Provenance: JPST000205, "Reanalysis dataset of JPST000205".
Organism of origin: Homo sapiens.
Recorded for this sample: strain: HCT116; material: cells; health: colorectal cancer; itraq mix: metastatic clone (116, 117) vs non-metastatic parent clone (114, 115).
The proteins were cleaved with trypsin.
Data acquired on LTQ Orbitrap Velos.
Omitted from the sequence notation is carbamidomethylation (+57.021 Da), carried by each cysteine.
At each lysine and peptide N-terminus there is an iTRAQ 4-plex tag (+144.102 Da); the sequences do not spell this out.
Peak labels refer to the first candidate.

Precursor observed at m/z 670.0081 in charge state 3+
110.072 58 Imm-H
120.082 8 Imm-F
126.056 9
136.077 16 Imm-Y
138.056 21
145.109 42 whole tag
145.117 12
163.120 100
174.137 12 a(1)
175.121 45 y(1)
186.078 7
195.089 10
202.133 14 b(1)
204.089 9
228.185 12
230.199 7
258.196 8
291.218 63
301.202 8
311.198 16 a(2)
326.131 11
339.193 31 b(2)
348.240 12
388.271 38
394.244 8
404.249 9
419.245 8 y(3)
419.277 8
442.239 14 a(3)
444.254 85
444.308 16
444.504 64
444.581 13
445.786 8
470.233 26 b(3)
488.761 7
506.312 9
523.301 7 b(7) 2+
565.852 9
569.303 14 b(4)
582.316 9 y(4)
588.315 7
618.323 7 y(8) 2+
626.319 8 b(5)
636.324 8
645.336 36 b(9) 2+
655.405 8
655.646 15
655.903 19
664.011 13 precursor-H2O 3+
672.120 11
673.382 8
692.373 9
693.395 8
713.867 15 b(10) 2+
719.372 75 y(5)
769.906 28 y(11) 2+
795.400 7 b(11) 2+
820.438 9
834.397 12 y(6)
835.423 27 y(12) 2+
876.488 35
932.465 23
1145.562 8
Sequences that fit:
#1 GHMVGFKEDHYMLR 0.99
Molecular formula: C84[13C]6H138N24[15N]2O22S2
Error: -1.9 ppm
Observed mass: 2007.002 Da